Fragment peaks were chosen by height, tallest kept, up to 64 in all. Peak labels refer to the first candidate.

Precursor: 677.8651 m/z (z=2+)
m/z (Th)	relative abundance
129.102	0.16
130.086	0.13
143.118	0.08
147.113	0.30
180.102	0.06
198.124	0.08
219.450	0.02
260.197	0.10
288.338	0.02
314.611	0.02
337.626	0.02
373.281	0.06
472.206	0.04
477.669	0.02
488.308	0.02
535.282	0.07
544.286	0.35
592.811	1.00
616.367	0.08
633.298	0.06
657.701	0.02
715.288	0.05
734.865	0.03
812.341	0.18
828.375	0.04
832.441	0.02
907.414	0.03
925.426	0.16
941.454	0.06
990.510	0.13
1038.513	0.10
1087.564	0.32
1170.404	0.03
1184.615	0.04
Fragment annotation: 147.113: y1 | 260.197: y2 | 373.281: y3 | 488.308: y4 | 616.367: y5 | 832.441: y7 | 990.510: y9 | 1087.564: y10 | 544.286: y10(2+) | 1184.615: y11 | 592.811: y11(2+) | 129.102: y1-H2O | 130.086: y1-NH3 | 535.282: y10-H2O(2+) | 143.118: a2 | 472.206: int(DQDL)
Best match: GLPPGTTDQDLIK, probability 99%
Elemental formula: C59H99N15O21; Share of listed intensity explained: 74%; Bonds covered: 9 of 12; Protein's organism: Homo sapiens; Order taken from the database: G1-L2, G5-T6, T7-D8

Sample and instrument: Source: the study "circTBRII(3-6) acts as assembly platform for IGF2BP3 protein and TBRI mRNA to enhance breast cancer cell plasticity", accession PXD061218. Source organism: Homo sapiens. Experimental condition: strain: MDA-MB-231; material: cell lysate; extract: RNA pull-down with biotinylated antisense probe, on-bead tryptic digest. Protease for the digest: trypsin. Instrument: Orbitrap Exploris 480 (fragmentation by HCD).